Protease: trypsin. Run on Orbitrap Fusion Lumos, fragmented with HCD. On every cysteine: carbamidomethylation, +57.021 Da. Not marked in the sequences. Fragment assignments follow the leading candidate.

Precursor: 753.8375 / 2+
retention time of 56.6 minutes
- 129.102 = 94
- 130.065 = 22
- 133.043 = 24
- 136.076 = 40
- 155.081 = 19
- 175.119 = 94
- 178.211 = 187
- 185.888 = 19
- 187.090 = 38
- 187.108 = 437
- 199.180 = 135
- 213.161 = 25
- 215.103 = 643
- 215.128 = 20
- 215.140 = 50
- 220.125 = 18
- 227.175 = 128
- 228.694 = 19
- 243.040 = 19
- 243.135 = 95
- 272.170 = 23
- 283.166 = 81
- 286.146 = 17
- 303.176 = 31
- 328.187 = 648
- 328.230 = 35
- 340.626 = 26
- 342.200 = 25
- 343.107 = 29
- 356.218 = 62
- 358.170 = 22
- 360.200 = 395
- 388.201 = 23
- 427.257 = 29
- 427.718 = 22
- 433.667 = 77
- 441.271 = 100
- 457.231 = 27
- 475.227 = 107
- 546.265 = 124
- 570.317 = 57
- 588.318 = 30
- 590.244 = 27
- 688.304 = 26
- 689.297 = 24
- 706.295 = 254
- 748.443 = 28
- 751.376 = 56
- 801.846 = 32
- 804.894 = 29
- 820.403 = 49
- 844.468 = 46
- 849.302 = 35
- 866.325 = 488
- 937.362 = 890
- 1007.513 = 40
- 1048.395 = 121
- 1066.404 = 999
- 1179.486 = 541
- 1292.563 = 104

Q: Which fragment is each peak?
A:
| m/z | ion |
|---|---|
| 175.119 | y1 +R |
| 303.176 | y2 +Q |
| 360.200 | y3 +G |
| 475.227 | y4 +D |
| 546.265 | y5 +A |
| 706.295 | y6 +C |
| 866.325 | y7 +C |
| 433.667 | y7++ |
| 937.362 | y8 +A |
| 1066.404 | y9 +E |
| 1179.486 | y10 +L |
| 590.244 | y10++ |
| 1292.563 | y11 +L |
| 215.103 | b2 +DV |
| 328.187 | b3 +L |
| 441.271 | b4 +L |
| 570.317 | b5 +E |
| 849.302 | y7-NH3 |
| 1048.395 | y9-H2O |
| 187.108 | a2 |
| 199.180 | int. LL-CO |
| 213.161 | int. VL |
| 215.140 | int. LE-CO |
| 227.175 | int. LL |
| 243.135 | int. LE |
| 356.218 | int. LLE |
| 427.257 | int. LLEA |
| 133.043 | imm C(cam) |

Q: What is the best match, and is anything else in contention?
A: DVLLEACCADGQR
Certainty: 99%
Other candidates: nothing close

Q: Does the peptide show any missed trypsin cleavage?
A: No missed cleavages.

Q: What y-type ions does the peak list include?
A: y1, y2, y3, y4, y5, y6, y7, y8, y9, y10 and y11.

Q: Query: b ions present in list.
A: b2, b3, b4 and b5.

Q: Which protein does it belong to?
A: Fibulin-1 (FBLN1, F6PLV7), residues 30 to 42.